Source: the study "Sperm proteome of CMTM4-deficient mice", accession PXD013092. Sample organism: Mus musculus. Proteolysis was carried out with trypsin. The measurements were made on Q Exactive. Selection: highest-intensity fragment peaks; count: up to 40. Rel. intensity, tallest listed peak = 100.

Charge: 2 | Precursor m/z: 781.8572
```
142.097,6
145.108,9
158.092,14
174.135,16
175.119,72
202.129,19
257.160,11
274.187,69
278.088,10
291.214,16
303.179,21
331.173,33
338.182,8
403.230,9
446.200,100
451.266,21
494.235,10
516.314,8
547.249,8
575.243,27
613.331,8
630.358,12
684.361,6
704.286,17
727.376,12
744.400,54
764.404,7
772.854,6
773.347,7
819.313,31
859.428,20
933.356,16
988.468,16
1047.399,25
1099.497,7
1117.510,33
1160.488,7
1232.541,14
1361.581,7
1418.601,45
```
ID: (itraq4)-GEDEEDNNLEVR
Posterior probability: 99%
Modified residues: an iTRAQ 4-plex tag on the N-terminus
Molecular formula: C59[13C]3H99N18[15N]O28
Mass error: +1.3 ppm
Intensity explained: 85%
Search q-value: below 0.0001
Organism: Mus musculus
Observed mass: 1561.700 Da
Residues the ladder does not order: none
Matched peaks:
whole tag 145.108
y1-NH3 158.092
a1 174.135
y1 175.119
b1 202.129
y2-NH3 257.160
y2 274.187
a2 303.179
b2 331.173
y3 403.230
b3 446.200
y4 516.314
a4 547.249
b4 575.243
y5-NH3 613.331
y5 630.358
b5 704.286
y6-NH3 727.376
y6 744.400
precursor-H2O²⁺ 772.854
precursor-NH3²⁺ 773.347
b6 819.313
y7 859.428
b7 933.356
y8 988.468
b8 1047.399
y9-H2O 1099.497
y9 1117.510
b9 1160.488
y10 1232.541
y11 1361.581